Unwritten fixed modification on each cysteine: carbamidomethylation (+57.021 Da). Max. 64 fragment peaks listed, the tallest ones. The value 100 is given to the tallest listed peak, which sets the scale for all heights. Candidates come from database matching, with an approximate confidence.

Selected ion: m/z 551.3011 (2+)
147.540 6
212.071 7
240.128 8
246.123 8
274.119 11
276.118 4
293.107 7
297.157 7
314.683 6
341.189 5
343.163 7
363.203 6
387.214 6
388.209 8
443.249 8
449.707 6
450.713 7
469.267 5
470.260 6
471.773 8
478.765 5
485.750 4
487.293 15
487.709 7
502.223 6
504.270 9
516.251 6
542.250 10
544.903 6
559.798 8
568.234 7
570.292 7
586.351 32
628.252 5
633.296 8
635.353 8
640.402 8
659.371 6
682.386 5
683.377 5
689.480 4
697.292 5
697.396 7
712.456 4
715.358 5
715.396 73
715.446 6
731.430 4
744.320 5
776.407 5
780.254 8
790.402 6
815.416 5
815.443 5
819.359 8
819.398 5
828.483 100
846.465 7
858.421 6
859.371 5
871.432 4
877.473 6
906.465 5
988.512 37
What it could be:
1. LCIEVTPAAK [98%]
Modifications: only the fixed ones | Theoretical neutral mass: 1100.5900 Da | Share of listed intensity explained: 49% | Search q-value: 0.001
Assignments:
- 828.48: y_8+
- 715.40: y_7+
- 988.51: y_9+
- 586.35: y_6+
- 487.29: y_5+
- 274.12: b_2+
- 246.12: a_2+
- 443.25: int(IEVT)
- 697.40: y_7-H2O+
- 516.25: b_4+
- 470.26: y_5-NH3+
- 485.75: y_9-H2O++

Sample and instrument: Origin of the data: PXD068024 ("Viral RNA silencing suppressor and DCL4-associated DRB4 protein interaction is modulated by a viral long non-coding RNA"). The sample derives from Nicotiana benthamiana. Protein digestion was performed with trypsin.